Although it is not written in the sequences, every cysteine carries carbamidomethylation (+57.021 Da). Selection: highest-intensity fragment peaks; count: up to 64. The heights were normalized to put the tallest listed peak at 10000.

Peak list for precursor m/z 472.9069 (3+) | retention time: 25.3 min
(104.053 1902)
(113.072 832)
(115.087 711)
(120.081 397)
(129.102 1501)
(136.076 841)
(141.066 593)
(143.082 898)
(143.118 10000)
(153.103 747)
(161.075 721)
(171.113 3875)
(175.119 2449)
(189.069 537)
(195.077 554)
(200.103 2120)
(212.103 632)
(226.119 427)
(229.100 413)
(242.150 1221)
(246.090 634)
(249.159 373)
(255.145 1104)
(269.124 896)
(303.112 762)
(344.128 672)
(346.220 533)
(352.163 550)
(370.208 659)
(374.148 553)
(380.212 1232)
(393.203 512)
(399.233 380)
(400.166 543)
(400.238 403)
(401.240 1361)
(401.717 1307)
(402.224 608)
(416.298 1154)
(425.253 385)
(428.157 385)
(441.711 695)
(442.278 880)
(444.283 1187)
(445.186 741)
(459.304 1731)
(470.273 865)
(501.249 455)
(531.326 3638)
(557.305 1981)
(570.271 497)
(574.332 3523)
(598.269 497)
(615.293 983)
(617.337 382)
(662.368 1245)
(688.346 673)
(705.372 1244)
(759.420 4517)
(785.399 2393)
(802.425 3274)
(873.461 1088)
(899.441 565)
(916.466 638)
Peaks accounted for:
143.118,a_2
171.113,b_2
574.332,y_4
802.425,y_6
175.119,y_1
785.399,y_6-NH3
200.103,internal AAG
557.305,y_4-NH3
104.053,M immonium
459.304,y_3
401.717,y_6²⁺
705.372,y_5
242.150,b_3
615.293,b_7
143.082,internal AA
442.278,y_3-NH3
303.112,internal GMN
153.103,b_2-H2O
161.075,internal GM-CO
115.087,internal AA-CO
688.346,y_5-NH3
344.128,internal PMD
370.208,b_5
916.466,y_7
246.090,internal MN
212.103,internal NP
899.441,y_7-NH3
374.148,internal AGMN
400.166,internal GMNP
189.069,internal GM
346.220,y_2
393.203,y_6-NH3²⁺
598.269,b_7-NH3
501.249,b_6
229.100,internal PM
Top hit: AVAAGMNPMDLK[+43.0058]R
Confidence: strong
Not ruled out: nothing close
Modifications: carbamylation on K12 | Theoretical neutral mass: 1415.7013 Da | Intensity explained: 64% | Backbone bonds with an ion: 10 of 12 | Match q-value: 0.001 | Residues whose order the peaks leave open: A1-V2, A4-G5

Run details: The sample was digested using trypsin. Instrument: Q Exactive, HCD.